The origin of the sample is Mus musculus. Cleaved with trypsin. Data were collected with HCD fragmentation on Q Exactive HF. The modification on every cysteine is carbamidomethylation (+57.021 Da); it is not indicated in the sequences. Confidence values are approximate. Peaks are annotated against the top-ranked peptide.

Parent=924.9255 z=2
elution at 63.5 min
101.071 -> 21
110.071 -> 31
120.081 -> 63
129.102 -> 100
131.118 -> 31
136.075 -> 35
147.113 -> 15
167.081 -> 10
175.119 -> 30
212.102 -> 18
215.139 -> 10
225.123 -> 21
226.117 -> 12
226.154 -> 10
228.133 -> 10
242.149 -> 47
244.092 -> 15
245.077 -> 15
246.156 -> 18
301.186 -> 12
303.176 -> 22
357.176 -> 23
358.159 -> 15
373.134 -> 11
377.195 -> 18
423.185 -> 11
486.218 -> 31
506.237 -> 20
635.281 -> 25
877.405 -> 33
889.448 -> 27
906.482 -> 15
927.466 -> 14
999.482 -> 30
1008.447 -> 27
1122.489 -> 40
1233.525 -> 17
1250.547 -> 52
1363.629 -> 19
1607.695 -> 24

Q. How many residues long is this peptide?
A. 14 residues in total.

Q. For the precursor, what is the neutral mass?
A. 1847.836 Da. Working: subtract the proton mass 1.00728 from the m/z, then multiply by 2.

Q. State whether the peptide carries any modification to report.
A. Yes. The peptide carries the following: glutarylation on K9.

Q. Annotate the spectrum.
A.
- 101.07: immonium Q
- 175.12: y1
- 225.12: b2-NH3
- 242.15: b2
- 244.09: int QD
- 245.08: int DE
- 246.16: y2
- 357.18: b3
- 358.16: int DEI
- 373.13: int QDE
- 377.20: y3
- 486.22: b4
- 506.24: y4
- 635.28: y5
- 877.41: y6
- 1008.45: y7
- 1122.49: y8
- 1233.53: y9-NH3
- 1250.55: y9
- 1363.63: y10
- 1607.70: y12

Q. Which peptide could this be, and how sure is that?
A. LQDEIQNMK[Glutaryl]EEMAR
Reliability: probable, 90%